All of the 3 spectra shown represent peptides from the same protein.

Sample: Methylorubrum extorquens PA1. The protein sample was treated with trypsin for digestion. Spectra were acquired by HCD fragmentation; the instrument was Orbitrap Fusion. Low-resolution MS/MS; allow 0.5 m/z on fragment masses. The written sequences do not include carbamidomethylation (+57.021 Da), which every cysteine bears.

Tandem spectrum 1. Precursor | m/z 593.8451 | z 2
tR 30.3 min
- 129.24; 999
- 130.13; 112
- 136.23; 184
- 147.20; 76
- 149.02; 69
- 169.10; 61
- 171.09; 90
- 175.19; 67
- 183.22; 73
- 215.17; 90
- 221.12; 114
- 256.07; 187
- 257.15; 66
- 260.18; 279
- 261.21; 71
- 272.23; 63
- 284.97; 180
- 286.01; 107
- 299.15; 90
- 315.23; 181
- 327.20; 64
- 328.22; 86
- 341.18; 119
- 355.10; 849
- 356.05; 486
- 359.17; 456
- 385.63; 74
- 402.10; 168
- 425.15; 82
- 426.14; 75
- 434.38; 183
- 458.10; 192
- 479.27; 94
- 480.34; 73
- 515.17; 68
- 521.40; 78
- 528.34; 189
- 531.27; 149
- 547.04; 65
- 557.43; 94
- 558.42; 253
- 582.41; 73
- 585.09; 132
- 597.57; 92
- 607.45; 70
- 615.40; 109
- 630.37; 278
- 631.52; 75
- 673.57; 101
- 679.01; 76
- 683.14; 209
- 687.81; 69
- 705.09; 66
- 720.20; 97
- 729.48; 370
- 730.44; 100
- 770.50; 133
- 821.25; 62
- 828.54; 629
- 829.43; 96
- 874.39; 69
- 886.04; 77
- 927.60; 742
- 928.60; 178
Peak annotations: y1+ +K = 147.20 | y3+ +PA = 315.23 | y5+ +ES = 531.27 | y6+ +V = 630.37 | y7+ +V = 729.48 | y8+ +V = 828.54 | y9+ +V = 927.60 | y10++ +K = 528.34 | b2+ +MK = 260.18 | b3+ +V = 359.17 | b5+ +VV = 557.43 | y1-H2O+ = 129.24 | b3-H2O+ = 341.18 | parent-H2O++ = 585.09 | y6+ isotope = 631.52 | y7+ isotope = 730.44 | y8+ isotope = 829.43 | y9+ isotope = 928.60
Best hit: MKVVVVESPAK (99%)

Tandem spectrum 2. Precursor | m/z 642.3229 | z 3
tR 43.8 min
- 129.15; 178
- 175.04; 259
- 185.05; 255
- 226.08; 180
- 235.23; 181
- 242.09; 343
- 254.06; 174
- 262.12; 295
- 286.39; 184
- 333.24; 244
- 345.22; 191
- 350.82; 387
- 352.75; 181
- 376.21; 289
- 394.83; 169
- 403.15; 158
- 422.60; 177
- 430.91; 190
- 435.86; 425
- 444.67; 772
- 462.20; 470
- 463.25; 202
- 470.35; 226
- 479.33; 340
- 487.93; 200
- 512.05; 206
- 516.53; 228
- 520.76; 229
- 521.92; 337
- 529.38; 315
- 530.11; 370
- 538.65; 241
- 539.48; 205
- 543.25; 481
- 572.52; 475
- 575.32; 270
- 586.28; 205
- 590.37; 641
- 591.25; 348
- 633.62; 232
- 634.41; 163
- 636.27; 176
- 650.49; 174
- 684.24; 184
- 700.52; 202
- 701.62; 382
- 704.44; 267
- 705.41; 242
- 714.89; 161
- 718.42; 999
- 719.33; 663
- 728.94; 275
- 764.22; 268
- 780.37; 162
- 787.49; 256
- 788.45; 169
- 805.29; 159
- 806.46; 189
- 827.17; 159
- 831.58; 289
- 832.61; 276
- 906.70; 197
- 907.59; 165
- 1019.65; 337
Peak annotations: y1+ +R = 175.04 | y2+ +S = 262.12 | y3+ +A = 333.24 | y4+ +E = 462.20 | y5+ +Q = 590.37 | y6+ +Q = 718.42 | y7+ +L = 831.58 | y9+ +ST = 1019.65 | b2+ +HP = 235.23 | b6+ = 704.44 | b6++ = 352.75 | b7+ +T = 805.29 | b8+ +T = 906.70 | b3-H2O+ = 345.22 | b7-H2O+ = 787.49 | y4+ isotope = 463.25 | b7-H2O+ isotope = 788.45
Best hit: HPQPPFTTSTLQQEASR (99%)

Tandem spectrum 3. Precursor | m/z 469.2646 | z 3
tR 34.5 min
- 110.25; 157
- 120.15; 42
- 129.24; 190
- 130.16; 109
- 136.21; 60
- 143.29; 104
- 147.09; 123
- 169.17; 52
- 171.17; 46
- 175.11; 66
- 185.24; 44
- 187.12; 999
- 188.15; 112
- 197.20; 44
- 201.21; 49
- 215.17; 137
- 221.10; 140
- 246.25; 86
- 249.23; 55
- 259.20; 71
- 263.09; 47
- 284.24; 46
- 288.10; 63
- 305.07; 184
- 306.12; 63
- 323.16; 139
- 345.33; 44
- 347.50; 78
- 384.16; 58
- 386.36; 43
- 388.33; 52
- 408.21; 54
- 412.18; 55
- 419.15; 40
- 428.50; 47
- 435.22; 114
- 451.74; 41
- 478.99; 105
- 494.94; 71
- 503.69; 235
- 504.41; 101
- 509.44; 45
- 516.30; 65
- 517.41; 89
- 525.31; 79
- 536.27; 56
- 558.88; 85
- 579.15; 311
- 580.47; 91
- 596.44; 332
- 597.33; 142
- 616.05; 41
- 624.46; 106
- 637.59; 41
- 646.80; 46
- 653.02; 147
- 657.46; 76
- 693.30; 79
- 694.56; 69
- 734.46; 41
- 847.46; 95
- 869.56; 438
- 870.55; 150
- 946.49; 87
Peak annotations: y1+ +K = 147.09 | y2+ +V = 246.25 | y3+ +V = 345.33 | y7+ = 657.46 | y9+ +PD = 869.56 | y9++ = 435.22 | y10++ +H = 503.69 | y12++ +GQ = 596.44 | y13++ +L = 653.02 | b2+ +TL = 215.17 | y1-H2O+ = 129.24 | y11-H2O++ = 558.88 | b2-H2O+ = 197.20 | a2+ = 187.12 | Imm-H = 110.25 | y9+ isotope = 870.55
Best hit: TLGQHPDGAALVVK (99%)

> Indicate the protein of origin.
DNA topoisomerase 1 (topA, A0AAX3WAC4).

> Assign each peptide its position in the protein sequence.
MKVVVVESPAK (1-11), HPQPPFTTSTLQQEASR (255-271), TLGQHPDGAALVVK (792-805).

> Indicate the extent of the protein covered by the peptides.
42 of 910 residues covered (5%).